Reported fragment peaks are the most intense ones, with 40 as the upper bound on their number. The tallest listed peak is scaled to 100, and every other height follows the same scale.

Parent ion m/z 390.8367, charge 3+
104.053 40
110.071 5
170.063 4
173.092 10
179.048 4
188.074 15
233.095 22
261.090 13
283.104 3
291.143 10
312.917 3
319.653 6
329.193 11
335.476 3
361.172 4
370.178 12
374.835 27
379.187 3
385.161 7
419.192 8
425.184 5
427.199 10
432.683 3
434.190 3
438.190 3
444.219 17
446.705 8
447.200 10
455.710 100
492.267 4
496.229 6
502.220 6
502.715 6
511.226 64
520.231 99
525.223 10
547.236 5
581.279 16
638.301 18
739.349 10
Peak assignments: 173.09 (y2 +PG), 329.19 (y3 +R), 444.22 (y4 +D), 581.28 (y5 +H), 291.14 (y5²⁺), 638.30 (y6 +G), 319.65 (y6²⁺), 739.35 (y7 +T), 370.18 (y7²⁺), 427.20 (y8²⁺ +N), 455.71 (y9²⁺ +G), 520.23 (y10²⁺ +E), 261.09 (b2 +ME), 361.17 (y7-H2O²⁺), 446.71 (y9-H2O²⁺), 447.20 (y9-NH3²⁺), 511.23 (y10-H2O²⁺), 233.10 (a2), 385.16 (precursor-NH3³⁺), 104.05 (immonium M), 110.07 (immonium H)
Matches:
  MEGNTGHDRPG (99%)
Mods: none
Monoisotopic mass: 1169.4884 Da
Precursor mass error: -0.1 ppm
Bond coverage: 9 of 10
Neutral mass: 1169.488 Da
Residues the ladder does not order: P10-G11

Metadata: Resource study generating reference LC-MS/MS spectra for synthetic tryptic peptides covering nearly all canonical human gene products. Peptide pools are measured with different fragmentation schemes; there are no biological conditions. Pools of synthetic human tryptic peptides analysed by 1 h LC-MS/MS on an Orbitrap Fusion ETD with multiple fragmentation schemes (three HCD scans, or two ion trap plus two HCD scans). The sample: run type: standard. The method of fragmentation was HCD. The peptides are synthetic standards.